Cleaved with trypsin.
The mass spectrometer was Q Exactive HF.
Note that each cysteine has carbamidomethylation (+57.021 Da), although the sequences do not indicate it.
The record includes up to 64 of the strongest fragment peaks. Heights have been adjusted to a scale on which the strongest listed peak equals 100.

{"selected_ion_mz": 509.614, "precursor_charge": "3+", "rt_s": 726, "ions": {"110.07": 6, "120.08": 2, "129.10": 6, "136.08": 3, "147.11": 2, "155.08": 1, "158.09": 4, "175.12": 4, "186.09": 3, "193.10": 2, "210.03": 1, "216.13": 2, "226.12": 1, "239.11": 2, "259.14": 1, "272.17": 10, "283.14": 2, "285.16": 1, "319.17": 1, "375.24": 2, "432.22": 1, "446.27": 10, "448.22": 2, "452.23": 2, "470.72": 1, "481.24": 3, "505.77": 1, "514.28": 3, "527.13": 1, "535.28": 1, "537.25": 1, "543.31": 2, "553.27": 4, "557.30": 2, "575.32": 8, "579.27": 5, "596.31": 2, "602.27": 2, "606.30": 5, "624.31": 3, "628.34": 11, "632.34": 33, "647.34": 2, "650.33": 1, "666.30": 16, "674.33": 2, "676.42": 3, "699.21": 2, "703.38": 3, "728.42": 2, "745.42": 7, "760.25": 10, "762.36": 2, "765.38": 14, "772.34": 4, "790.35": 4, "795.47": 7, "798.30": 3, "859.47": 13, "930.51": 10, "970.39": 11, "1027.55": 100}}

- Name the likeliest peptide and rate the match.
  1. NAVSKPANLGEAVTR (confidence 99%)

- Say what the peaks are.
  175.12  y_1+
375.24  y_3+
446.27  y_4+
575.32  y_5+
632.34  y_6+
745.42  y_7+
859.47  y_8+
930.51  y_9+
1027.55  y_10+
514.28  y_10++
186.09  b_2+
285.16  b_3+
259.14  y_2-NH3+
557.30  y_5-H2O+
505.77  y_10-NH3++
158.09  a_2+
216.13  int. SK
283.14  int. PAN
Probably co-isolated: HTNISAHVSPCFR [z=3] - b_2+ 239.11, b_5+ 553.27, y_4+ 579.27, b_6+ 624.31, y_5+ 666.30, y_6+ 765.38